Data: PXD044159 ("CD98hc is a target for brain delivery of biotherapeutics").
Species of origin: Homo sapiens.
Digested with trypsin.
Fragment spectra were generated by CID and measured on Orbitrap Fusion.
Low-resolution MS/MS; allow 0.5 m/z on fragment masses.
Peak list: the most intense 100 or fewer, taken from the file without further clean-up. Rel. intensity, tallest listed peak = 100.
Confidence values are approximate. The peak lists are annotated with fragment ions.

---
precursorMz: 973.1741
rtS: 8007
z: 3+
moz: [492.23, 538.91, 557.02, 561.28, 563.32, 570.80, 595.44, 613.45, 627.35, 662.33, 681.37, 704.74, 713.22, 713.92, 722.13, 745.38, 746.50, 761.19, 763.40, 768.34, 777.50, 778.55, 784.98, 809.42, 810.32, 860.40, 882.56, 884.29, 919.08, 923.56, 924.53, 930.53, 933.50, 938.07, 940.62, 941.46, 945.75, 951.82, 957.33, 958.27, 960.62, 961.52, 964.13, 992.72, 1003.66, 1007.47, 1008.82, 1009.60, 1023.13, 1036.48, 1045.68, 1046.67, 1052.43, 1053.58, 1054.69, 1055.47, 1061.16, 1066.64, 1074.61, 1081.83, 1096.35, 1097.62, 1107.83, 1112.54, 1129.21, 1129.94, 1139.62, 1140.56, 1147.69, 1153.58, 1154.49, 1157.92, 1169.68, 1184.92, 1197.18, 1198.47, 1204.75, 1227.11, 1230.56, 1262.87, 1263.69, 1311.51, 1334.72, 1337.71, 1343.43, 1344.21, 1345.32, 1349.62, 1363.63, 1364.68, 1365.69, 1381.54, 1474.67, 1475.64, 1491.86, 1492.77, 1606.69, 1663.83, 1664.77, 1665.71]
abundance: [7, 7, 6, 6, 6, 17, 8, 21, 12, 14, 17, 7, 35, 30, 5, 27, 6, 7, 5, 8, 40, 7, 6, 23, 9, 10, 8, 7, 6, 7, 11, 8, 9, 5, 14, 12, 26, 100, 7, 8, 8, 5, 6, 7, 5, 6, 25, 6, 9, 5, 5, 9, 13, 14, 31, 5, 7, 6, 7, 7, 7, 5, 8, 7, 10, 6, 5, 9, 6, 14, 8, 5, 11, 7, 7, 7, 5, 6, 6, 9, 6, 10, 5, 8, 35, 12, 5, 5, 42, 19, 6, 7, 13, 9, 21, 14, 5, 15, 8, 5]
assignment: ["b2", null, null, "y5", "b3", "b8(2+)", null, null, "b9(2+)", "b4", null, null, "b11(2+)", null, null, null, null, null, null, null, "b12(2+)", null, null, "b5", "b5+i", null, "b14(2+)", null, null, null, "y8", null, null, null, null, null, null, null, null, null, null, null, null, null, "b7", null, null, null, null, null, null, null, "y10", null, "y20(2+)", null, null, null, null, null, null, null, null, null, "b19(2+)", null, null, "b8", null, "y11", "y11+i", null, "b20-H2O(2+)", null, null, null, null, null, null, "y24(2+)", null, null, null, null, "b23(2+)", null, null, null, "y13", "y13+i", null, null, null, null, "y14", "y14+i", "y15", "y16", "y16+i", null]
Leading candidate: [TMT6plex]-YVAVM[Oxidation]PPHIGDQPLTGAYTVTLDGR with an M+1 precursor (prob. 90%)
PTMs: a TMT 6/10/11-plex tag on the N-terminus and oxidation on M5 | Formula: C128[13C]4H207N32[15N]O39S | Calculated monoisotopic mass: 2915.5054 Da | Intensity explained: 39% | Bond coverage: 17 of 24 | From protein: Flavin reductase (NADPH) (BLVRB, P30043) | Organism: Homo sapiens